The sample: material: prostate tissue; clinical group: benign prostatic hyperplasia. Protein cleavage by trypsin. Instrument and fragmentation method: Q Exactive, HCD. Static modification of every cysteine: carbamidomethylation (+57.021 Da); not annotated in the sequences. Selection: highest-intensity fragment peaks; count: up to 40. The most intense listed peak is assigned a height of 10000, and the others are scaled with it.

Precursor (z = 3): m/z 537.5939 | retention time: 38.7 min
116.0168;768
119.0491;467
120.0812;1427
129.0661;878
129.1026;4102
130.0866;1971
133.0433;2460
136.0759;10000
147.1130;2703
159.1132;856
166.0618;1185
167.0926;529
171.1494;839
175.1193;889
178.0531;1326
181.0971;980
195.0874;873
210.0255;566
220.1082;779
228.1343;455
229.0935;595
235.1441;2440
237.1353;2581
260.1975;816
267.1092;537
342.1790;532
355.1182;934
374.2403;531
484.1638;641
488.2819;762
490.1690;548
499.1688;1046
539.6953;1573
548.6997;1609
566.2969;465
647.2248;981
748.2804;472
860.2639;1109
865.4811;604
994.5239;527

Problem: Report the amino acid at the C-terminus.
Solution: Lysine, written K.

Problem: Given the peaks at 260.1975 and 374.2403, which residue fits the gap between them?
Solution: The match is asparagine (N): gap 114.0428, residue mass 114.0429.

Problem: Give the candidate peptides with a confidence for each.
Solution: VYCGHEYTINNLK
Estimated probability: 0.99
Could also be: none in contention

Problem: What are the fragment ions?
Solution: 147.1130 is y1, 260.1975 is y2, 374.2403 is y3, 488.2819 is y4, 865.4811 is y7, 994.5239 is y8, 566.2969 is y9++, 129.1026 is y1-H2O, 130.0866 is y1-NH3, 235.1441 is a2, 342.1790 is int. INN, 355.1182 is int. CGH, 484.1638 is int. CGHE, 133.0433 is immonium C(cam), 136.0759 is immonium Y

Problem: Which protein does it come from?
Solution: Hydroxyacylglutathione hydrolase, mitochondrial (HAGH, Q16775), residues 217 to 229.

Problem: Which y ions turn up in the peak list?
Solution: y1, y2, y3, y4, y7, y8 and y9.

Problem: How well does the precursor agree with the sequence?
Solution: Using the theoretical m/z of 537.5926, one obtains an error of +2.5 ppm.